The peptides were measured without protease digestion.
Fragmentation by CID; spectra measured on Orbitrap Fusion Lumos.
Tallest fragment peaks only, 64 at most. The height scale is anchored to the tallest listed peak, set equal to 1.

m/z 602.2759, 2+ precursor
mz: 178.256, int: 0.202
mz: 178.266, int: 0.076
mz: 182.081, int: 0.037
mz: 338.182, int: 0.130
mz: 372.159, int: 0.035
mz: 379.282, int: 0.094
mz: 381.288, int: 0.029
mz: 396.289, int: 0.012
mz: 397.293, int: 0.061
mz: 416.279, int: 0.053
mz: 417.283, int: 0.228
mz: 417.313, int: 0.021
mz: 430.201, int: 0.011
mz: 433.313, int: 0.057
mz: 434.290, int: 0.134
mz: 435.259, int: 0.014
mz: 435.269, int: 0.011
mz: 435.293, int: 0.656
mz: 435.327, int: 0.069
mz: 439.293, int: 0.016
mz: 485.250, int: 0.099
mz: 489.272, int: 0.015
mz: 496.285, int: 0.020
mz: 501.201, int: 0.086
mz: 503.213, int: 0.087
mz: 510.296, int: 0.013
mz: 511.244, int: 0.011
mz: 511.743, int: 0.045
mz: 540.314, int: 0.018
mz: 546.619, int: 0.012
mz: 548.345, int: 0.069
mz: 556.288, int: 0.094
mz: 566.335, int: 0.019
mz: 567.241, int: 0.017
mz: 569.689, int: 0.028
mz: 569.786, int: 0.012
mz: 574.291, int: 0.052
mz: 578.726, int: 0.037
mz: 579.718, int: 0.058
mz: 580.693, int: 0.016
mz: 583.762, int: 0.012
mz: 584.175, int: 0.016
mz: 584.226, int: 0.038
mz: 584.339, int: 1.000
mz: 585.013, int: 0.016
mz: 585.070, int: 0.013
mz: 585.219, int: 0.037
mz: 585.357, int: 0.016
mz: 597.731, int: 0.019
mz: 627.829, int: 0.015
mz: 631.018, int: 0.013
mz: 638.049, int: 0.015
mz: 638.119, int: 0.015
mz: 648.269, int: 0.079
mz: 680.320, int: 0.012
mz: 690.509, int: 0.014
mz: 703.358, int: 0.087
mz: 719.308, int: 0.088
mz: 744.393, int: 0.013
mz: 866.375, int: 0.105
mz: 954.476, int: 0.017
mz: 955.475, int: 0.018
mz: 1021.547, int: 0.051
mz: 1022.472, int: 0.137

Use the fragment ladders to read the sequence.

Precursor m/z = 602.2759, charge = 2+, neutral mass = 1202.537 Da.

The y-ion series, read from the C-terminus, with a start of 19.018 (water plus a proton):
y1 182.081: +163.063 = Y
y2 338.182: +156.101 = R
y3 485.250: +147.068 = F
y4 556.288: +71.038 = A
y5 703.358: +147.070 = F
Last y ion to whole peptide (MH+): 500.19 = residues not identified by this step

b series (read from the N-terminus; start 1.007, a proton):
b(n) 372.159: +371.152 = residues not identified by this step
b(n) 501.201: +129.042 = E
b(n) 648.269: +147.068 = F
b(n) 719.308: +71.039 = A
b(n) 866.375: +147.067 = F
b(n) 1022.472: +156.097 = R
Taking water and the last b ion from MH+ leaves 163.06 = Y

Together the steps give {371.152}EFAFRY, with each open stretch written as its mass.

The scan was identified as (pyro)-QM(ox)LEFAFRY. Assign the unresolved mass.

(pyro)-QM(ox)L weighs 371.151, for the gap of 371.152.
Its calculated mass is 1202.543 Da, and the precursor gives 1202.537.

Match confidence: probable
Assigned peaks: 182.081 y1 | 338.182 y2 | 485.250 y3 | 556.288 y4 | 703.358 y5 | 372.159 b3 | 501.201 b4 | 648.269 b5 | 719.308 b6 | 866.375 b7 | 1022.472 b8 | 511.743 b8++